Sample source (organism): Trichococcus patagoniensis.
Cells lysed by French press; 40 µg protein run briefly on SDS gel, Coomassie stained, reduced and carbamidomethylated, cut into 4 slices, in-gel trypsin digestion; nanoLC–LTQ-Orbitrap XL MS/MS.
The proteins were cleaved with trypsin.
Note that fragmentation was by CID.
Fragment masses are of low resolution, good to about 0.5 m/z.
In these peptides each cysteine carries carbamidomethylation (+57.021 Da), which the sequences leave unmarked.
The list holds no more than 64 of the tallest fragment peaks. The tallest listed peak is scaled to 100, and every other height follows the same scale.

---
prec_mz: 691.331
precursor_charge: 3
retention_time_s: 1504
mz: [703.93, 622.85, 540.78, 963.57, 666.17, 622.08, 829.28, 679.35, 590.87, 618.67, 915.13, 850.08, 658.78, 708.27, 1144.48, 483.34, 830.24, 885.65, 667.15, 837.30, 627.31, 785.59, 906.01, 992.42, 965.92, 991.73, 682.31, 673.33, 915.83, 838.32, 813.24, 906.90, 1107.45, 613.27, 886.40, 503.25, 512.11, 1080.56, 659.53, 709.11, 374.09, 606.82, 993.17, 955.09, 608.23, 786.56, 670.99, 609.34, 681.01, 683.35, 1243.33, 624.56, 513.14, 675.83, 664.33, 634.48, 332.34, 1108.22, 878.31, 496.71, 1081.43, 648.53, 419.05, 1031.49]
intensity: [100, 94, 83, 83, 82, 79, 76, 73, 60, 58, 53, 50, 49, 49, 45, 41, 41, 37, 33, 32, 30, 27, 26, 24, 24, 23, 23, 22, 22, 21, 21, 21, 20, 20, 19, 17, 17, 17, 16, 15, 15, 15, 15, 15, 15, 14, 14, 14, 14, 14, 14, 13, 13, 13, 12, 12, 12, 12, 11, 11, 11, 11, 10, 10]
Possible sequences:
1. RPEEPVEQDYYYEGGIK - very strong
Mods: none | Formula: C93H134N22O32 | Calculated monoisotopic mass: 2070.9535 Da | Matched intensity: 53% | Bond coverage: 11 of 16 | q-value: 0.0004 | Source protein: DNA gyrase subunit B (gyrB, A0A2T5IIJ3) | Protein positions: 218-234 | Species: Trichococcus patagoniensis | Precursor neutral mass: 2070.971 Da | Order not shown by the fragments: R1-E4, P5-V6, G15-I16
Identified fragments: y4 at 374.09 | y5 at 503.25 | y6 at 666.17 | y7 at 829.28 | y8 at 992.42 | y8^2 at 496.71 | y9 at 1107.45 | y10^2 at 618.67 | b4 at 512.11 | b6 at 708.27 | b7 at 837.30 | b7^2 at 419.05 | b8^2 at 483.34 | b9^2 at 540.78 | b10 at 1243.33 | b10^2 at 622.08 | b11^2 at 703.93 | b12^2 at 785.59 | b13^2 at 850.08 | b14^2 at 878.31 | b16^2 at 963.57 | b10-H2O^2 at 613.27 | y6 M+1 at 667.15 | b6 M+1 at 709.11 | y7 M+1 at 830.24 | b7 M+1 at 838.32